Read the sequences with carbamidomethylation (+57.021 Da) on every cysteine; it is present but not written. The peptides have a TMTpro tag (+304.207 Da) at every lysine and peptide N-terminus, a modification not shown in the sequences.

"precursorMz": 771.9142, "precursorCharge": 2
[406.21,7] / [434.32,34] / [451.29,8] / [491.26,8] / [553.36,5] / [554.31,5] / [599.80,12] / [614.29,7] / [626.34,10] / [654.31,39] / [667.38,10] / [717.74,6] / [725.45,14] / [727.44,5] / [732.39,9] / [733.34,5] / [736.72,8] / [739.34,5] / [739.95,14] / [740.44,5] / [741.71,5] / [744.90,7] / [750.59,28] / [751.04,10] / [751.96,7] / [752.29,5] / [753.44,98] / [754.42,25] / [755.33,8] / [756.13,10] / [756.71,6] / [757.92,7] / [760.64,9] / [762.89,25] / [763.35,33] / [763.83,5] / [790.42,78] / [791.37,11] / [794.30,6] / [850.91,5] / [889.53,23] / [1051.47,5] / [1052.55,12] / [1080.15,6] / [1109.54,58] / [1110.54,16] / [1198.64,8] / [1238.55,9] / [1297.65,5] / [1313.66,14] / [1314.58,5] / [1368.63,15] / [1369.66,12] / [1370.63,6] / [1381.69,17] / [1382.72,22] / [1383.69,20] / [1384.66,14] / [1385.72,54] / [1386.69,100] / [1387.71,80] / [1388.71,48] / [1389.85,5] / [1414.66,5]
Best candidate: EGYVPSNFVAR [0.99]
Modified residues: only the fixed ones
Mass error: -1.6 ppm
Intensity explained: 43%
Bonds covered: 8 of 10
Protein match: Tyrosine-protein kinase Blk (BLK, P51451)
Protein positions: 105-115
Species: Homo sapiens
Residues whose order the peaks leave open: P5-N7
Fragment ions:
m/z 406.21: a1
m/z 434.32: b1
m/z 491.26: b2
m/z 626.34: a3
m/z 654.31: b3
m/z 725.45: a4
m/z 753.44: b4
m/z 754.42: b4 isotope
m/z 762.89: parent-H2O²⁺
m/z 790.42: y7
m/z 791.37: y7 isotope
m/z 889.53: y8
m/z 1051.47: b7
m/z 1052.55: y9
m/z 1109.54: y10
m/z 1110.54: y10 isotope
m/z 1198.64: b8
m/z 1297.65: b9
m/z 1368.63: b10
m/z 1369.66: b10 isotope

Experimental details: This sample is of Homo sapiens origin. Conditions of this sample: strain: Ramos; material: cells; extract: streptavidin enrichment of probe-labelled proteins (protein-directed ABPP); method: TMT multiplex, MS3, Orbitrap; multiplexed conditions: DMSO or competitors FWG-1A, FWG-1B, FWG-2A, FWG-2B (50 µM, 3 h) followed by alkyne probes FWG-3A, FWG-3B, FWG-4A, FWG-4B (10 µM, 1 h); fraction: 07. Proteins were cut into peptides with trypsin. MS/MS fragmentation: CID. The fragment scans are low resolution (about ±0.5 m/z).